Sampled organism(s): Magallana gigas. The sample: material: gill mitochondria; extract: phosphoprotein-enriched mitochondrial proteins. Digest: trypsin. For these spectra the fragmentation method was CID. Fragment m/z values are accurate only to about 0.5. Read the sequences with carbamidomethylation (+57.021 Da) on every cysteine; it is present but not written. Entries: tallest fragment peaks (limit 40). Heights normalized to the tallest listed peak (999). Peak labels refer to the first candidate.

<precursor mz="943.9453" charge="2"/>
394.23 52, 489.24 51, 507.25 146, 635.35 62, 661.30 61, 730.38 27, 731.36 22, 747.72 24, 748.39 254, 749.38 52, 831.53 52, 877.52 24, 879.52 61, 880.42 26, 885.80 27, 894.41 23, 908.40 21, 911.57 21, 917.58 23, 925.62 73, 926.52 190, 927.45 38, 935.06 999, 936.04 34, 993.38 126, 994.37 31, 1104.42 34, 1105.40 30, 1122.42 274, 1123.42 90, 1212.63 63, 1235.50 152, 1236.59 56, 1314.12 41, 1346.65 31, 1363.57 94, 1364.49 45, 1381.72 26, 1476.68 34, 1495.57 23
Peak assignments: 489.24 [y4] | 661.30 [y6 +GD] | 993.38 [y9 +NMS] | 1122.42 [y10 +E] | 1235.50 [y11 +I] | 1363.57 [y12 +Q] | 1476.68 [y13 +L] | 831.53 [y15^2 +GQ] | 894.41 [b8] | 1104.42 [y10-H2O] | 1346.65 [y12-NH3] | 394.23 [b4-NH3] | 507.25 [b5-NH3] | 635.35 [b6-NH3] | 877.52 [b8-NH3] | 1381.72 [b13-NH3] | 1495.57 [b14-H2O] | 748.39 [b7-NH3 or y7] | 935.06 [precursor-H2O^2] | 994.37 [y9 isotope] | 1123.42 [y10 isotope] | 1236.59 [y11 isotope] | 1364.49 [y12 isotope]
Best candidate: QPGQLQIENMSGDDLNK (high, 99%)
Mods: none
Elemental formula: C77H127N23O30S
Theoretical neutral mass: 1885.8840 Da
Share of listed intensity explained: 78%
Bond coverage: 8 of 16
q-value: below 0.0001
Neutral mass: 1885.876 Da